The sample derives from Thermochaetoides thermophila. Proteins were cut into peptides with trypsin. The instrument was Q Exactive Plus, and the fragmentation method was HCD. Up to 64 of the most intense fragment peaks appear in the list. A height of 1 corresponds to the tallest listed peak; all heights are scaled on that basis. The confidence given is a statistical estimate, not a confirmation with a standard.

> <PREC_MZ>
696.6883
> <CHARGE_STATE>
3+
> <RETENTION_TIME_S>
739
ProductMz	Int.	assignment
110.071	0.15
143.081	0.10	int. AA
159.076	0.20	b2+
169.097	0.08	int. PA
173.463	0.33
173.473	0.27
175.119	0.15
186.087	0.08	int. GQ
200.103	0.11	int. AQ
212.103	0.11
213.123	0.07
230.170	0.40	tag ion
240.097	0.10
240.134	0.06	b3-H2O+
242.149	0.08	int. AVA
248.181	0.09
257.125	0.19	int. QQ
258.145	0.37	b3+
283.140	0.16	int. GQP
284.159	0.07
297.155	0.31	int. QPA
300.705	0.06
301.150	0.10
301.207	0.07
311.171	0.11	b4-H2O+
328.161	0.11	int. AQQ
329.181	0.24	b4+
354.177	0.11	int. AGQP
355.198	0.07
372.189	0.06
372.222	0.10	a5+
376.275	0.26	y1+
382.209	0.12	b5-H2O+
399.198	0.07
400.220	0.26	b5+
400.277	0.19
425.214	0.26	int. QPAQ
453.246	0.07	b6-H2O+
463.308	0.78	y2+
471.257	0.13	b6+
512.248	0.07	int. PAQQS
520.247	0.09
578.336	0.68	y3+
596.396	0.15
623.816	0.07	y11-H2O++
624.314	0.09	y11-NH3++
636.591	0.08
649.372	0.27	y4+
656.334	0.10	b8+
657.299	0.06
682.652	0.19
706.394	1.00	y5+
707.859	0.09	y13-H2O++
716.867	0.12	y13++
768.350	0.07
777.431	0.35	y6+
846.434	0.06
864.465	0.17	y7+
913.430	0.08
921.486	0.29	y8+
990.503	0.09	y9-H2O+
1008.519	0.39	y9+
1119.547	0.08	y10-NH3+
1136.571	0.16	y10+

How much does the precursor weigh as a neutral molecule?
Evaluating 3 × (m/z − 1.00728) gives 2087.043 Da.

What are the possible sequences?
SAVAAAGQPAQQSGSAGADSK[TMT6plex] - 99%

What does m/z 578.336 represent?
The ion y3+ gives the peak at m/z 578.336; it corresponds to the last 3 residues (DSK), charge 1+.